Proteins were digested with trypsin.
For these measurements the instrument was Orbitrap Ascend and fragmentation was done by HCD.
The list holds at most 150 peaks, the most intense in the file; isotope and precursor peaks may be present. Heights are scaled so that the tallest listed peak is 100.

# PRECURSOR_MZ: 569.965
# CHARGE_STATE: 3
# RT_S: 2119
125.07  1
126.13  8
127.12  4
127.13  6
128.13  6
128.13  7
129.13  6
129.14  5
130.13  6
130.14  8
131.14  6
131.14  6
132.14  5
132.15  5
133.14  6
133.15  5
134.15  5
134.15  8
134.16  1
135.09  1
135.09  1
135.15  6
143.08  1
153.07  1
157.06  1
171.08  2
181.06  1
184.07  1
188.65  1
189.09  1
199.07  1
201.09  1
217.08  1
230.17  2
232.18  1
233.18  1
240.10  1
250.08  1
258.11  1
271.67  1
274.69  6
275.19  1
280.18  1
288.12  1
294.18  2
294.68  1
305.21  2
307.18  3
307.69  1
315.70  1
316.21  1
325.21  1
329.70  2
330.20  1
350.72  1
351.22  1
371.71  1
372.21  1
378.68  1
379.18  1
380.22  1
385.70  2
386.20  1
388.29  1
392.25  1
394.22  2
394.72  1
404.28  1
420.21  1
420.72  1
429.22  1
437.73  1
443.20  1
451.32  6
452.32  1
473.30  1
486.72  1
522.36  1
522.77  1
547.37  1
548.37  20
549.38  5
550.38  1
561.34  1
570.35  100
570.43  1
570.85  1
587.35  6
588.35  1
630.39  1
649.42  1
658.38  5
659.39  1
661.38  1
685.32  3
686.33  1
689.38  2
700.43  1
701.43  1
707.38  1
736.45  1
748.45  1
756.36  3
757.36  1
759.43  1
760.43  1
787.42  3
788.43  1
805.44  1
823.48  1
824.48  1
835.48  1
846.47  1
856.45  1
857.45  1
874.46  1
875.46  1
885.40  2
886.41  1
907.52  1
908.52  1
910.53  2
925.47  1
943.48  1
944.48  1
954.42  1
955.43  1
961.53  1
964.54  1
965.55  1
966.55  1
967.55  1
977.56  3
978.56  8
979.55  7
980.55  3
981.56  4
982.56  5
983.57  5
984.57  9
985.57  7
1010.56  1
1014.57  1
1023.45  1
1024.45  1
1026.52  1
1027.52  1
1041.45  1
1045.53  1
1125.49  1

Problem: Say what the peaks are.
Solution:
- y1 +K[TMTpro], 451.32
- y2 +P, 548.37
- y2²⁺, 274.69
- y3 +T, 649.42
- y3²⁺, 325.21
- y4 +S, 736.45
- y5 +S, 823.48
- b1 +[TMTpro]-V, 404.28
- b3 +S[Phospho]N, 685.32
- b4 +A, 756.36
- b5 +E, 885.40
- y3-H2O²⁺, 316.21
- b2-H3PO4, 473.30
- b3-H3PO4, 587.35
- b4-H3PO4, 658.38
- b5-H3PO4, 787.42
- b6-H3PO4, 874.46
- b6-H2O, 954.42
- b7-H2O, 1041.45
- ST-H2O internal, 171.08
- ST internal, 189.09
- ES-H2O internal, 199.07
- AE internal, 201.09
- ES internal, 217.08
- AES internal, 288.12
- whole tag, 305.21
- reporter ion, 126.13
- reporter ion, 127.12
- reporter ion, 127.13
- reporter ion, 128.13
- reporter ion, 128.13
- reporter ion, 129.13
- reporter ion, 129.14
- reporter ion, 130.13
- reporter ion, 130.14
- reporter ion, 131.14
- reporter ion, 131.14
- reporter ion, 132.14
- reporter ion, 132.15
- reporter ion, 133.14
- reporter ion, 133.15
- reporter ion, 134.15
- reporter ion, 134.15
- reporter ion, 134.16
- reporter ion, 135.15
- y2²⁺ isotope, 275.19
- y1 isotope, 452.32
- y2 isotope, 549.38
- y2 2nd isotope, 550.38
- b3-H3PO4 isotope, 588.35
- b4-H3PO4 isotope, 659.39
- b3 isotope, 686.33
- b4 isotope, 757.36
- b5-H3PO4 isotope, 788.43
- y5 isotope, 824.48
- b6-H3PO4 isotope, 875.46
- b5 isotope, 886.41
- b6-H2O isotope, 955.43

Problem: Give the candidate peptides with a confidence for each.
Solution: [TMTpro]-VS[Phospho]NAESSTPK[TMTpro]
Estimated probability: 99%